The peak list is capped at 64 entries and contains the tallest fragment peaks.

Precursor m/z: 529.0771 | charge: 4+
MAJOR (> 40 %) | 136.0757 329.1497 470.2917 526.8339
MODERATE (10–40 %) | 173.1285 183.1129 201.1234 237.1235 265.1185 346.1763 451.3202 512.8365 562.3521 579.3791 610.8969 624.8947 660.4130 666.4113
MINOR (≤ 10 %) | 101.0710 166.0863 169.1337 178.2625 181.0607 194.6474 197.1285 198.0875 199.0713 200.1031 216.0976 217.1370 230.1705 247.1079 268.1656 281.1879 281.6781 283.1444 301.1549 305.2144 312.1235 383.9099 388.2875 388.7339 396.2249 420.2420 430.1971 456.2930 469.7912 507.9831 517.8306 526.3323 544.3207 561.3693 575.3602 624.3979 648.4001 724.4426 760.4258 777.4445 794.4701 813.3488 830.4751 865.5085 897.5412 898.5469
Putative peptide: [TMTpro]-DSK[TMTpro]LPVAQSQK[TMTpro] (prob. 99%)
Mods: a TMTpro tag on the N-terminus, a TMTpro tag on K3 and a TMTpro tag on K11
Elemental formula: C75[13C]21H164N18[15N]6O27
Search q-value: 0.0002
Organism: Mus musculus
Measured neutral mass: 2112.279 Da
Labelled peaks: imm Q at 101.0710; int PV-CO at 169.1337; int PV at 197.1285; int QS-H2O at 198.0875; int AQ at 200.1031; int QS at 216.0976; int PVA at 268.1656; y2-NH3++ at 281.6781; cleaved tag at 305.2144; y4-H2O++ at 388.7339; int PVAQ at 396.2249; b1 at 420.2420; y1 at 451.3202; b3++ at 470.2917; b4-H2O++ at 517.8306; b4++ at 526.8339; y2-H2O at 561.3693; y2-NH3 at 562.3521; b5++ at 575.3602; y2 at 579.3791; b6++ at 624.8947; y3-H2O at 648.4001; b7++ at 660.4130; y3 at 666.4113; b8++ at 724.4426; y4-NH3 at 777.4445; y4 at 794.4701; y5 at 865.5085

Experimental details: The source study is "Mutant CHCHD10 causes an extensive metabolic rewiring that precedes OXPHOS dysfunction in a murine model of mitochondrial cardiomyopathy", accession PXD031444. The specimen is from Mus musculus. Cleaved with trypsin. Fragmentation: HCD; instrument: Orbitrap Fusion Lumos.